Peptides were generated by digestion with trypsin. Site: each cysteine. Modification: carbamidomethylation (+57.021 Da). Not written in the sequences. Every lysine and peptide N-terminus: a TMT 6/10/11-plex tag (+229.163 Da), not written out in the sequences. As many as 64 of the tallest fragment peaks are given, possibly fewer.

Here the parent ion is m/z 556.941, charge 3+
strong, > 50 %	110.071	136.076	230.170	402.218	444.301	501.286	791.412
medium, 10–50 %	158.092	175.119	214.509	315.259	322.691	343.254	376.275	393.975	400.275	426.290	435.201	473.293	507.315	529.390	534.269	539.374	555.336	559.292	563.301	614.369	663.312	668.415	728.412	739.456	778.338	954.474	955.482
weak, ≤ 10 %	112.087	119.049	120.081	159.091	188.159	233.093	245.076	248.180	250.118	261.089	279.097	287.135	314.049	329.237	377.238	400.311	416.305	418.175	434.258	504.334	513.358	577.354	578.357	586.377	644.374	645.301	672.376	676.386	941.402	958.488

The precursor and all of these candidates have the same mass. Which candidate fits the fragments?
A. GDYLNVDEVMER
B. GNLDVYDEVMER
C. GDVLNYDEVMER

Candidate C. b and y ions matched to peaks: 6 for A, 7 for B and 10 for C.

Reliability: confident, 99%
Ions assigned: 112.087 [immonium R-17]; 136.076 [immonium Y]; 158.092 [y1-17]; 175.119 [y1]; 230.170 [whole tag]; 233.093 [int ME-28]; 245.076 [int DE]; 261.089 [int ME]; 279.097 [int YD]; 287.135 [y2-17]; 402.218 [b2]; 418.175 [y3-17]; 435.201 [y3]; 473.293 [a3]; 501.286 [b3]; 534.269 [y4]; 586.377 [a4]; 614.369 [b4]; 645.301 [y5-18]; 663.312 [y5]; 728.412 [b5]; 778.338 [y6]; 941.402 [y7]